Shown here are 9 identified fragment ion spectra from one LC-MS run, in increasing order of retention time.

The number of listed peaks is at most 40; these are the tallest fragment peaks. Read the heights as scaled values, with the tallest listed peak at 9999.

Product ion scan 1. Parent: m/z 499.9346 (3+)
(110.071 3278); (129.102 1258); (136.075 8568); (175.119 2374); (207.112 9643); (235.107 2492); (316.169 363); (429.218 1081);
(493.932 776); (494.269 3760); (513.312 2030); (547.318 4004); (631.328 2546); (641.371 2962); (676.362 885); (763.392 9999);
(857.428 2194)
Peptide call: LRGSVQPEHTFAR 0.90
Theoretical neutral mass: 1496.7848 Da; Error: -1.9 ppm; Taxon: Pseudomonas putida
Peak identities:
175.12 y1
494.27 y4
631.33 y5
316.17 y5^2
857.43 y7
429.22 y7^2
513.31 b5
641.37 b6
493.93 precursor-H2O^3
110.07 H immonium

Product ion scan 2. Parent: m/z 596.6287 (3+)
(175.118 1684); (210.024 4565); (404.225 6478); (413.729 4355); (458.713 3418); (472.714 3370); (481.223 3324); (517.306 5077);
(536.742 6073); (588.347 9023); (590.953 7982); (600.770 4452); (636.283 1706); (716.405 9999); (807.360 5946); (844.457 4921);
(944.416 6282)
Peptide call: WDRFMAHQQAISAAR 0.99
Theoretical neutral mass: 1786.8686 Da; Error: -2.4 ppm; Taxon: Pseudomonas putida
Peak identities:
175.12 y1
404.23 y4
517.31 y5
588.35 y6
716.41 y7
844.46 y8
807.36 b6
944.42 b7
472.71 b7^2
536.74 b8^2
600.77 b9^2
636.28 b10^2
413.73 y8-H2O^2
590.95 precursor-NH3^3

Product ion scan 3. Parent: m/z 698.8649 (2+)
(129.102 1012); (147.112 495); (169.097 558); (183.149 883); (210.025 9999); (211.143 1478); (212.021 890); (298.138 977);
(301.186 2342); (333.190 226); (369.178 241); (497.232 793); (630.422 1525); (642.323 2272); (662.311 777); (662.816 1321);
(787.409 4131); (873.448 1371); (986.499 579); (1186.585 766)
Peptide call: LPAEAQPSAAQWK 0.99
Theoretical neutral mass: 1395.7147 Da; Error: +0.4 ppm; Taxon: Pseudomonas putida
Peak identities:
147.11 y1
333.19 y2
787.41 y7
986.50 y9
1186.59 y11
642.32 y12^2
211.14 b2
129.10 y1-H2O
183.15 a2
298.14 int PAE
369.18 int PAEA
497.23 int PAEAQ

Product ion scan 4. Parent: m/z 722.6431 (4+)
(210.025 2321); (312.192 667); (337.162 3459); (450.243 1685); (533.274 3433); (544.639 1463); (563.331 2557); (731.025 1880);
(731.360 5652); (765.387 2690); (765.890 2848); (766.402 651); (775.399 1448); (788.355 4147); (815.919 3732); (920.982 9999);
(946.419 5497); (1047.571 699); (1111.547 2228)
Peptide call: AQHILKEQVPITPIAHSTVYQPMSAK 0.90
Theoretical neutral mass: 2886.5426 Da; Error: +0.2 ppm; Taxon: Pseudomonas putida
Peak identities:
533.27 y5
1111.55 y10
765.39 y14^2
815.92 y15^2
920.98 y17^2
337.16 b3
450.24 b4
563.33 b5
312.19 int PIT
765.89 y14^2 M+1

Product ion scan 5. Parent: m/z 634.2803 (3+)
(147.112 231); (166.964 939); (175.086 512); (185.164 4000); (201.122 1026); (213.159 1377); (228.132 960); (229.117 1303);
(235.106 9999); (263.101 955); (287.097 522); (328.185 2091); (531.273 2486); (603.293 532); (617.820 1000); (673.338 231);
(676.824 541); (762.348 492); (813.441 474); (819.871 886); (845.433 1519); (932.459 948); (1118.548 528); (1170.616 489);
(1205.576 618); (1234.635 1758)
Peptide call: DFDGNFSWDSAKPEASK 0.98
Theoretical neutral mass: 1899.8275 Da; Error: -4.4 ppm; Taxon: Pseudomonas putida
Peak identities:
147.11 y1
531.27 y5
932.46 y9
1118.55 y10
1205.58 y11
603.29 y11^2
676.82 y12^2
762.35 y14^2
819.87 y15^2
263.10 b2
235.11 a2
287.10 int DGN

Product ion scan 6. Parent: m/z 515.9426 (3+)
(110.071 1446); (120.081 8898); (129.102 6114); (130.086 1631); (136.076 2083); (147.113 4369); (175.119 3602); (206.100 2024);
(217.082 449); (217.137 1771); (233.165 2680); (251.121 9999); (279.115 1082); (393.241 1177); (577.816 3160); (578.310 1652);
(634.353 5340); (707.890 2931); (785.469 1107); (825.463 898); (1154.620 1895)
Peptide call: MFLSELYRYPVK 0.90
Theoretical neutral mass: 1544.8061 Da; Error: -0.1 ppm; Taxon: Pseudomonas putida
Peak identities:
147.11 y1
825.46 y6
1154.62 y9
577.82 y9^2
634.35 y10^2
707.89 y11^2
279.12 b2
129.10 y1-H2O
130.09 y1-NH3
251.12 a2
217.08 int SE
120.08 F immonium
136.08 Y immonium

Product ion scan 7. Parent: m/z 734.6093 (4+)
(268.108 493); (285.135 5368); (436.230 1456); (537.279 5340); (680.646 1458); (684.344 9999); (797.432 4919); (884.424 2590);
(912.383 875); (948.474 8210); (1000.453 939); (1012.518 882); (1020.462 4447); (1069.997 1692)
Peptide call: FHTTDYFKPSRPFNADDVLFTFNR 0.90
Theoretical neutral mass: 2934.4089 Da; Error: -0.3 ppm; Taxon: Pseudomonas putida
Peak identities:
436.23 y3
537.28 y4
684.34 y5
797.43 y6
948.47 y16^2
1012.52 y17^2
884.42 y22^3
285.14 b2
912.38 b7
1020.46 b17^2
680.65 b17^3
1070.00 b18^2

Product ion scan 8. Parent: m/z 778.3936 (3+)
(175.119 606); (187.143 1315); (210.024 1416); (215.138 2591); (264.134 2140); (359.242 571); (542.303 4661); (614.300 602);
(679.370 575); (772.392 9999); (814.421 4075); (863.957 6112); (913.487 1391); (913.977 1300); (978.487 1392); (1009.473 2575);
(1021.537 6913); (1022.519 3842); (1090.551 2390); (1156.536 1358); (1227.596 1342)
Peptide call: QYSEVVEEERQLAQGLDALR 0.90
Theoretical neutral mass: 2332.1659 Da; Error: -3.0 ppm; Taxon: Pseudomonas putida
Peak identities:
175.12 y1
359.24 y3
814.42 y14^2
863.96 y15^2
913.49 y16^2
1021.54 y18^2
264.13 a2
772.39 precursor-H2O^3

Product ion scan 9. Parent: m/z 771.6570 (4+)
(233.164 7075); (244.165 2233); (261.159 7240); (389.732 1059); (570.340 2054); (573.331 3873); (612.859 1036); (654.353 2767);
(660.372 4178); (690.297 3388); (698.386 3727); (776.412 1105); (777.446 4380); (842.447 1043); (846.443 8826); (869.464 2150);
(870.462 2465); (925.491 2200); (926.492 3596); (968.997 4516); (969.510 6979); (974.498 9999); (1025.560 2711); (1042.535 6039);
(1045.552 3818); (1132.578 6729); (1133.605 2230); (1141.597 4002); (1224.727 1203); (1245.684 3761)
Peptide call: GRVTGVQTADGVLAADEVVLSAGAWSGDLLR 0.90
Theoretical neutral mass: 3082.6047 Da; Error: -1.9 ppm; Taxon: Pseudomonas putida
Peak identities:
573.33 y5
660.37 y6
846.44 y7
974.50 y9
1045.55 y10
1132.58 y11
570.34 b6
698.39 b7
870.46 b9
1042.54 b11
1141.60 b12
654.35 b14-H2O^2

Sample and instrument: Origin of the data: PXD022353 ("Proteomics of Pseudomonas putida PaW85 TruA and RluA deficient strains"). The sample originates from Pseudomonas putida KT2440. The protease used was trypsin. The data come from LTQ Orbitrap XL.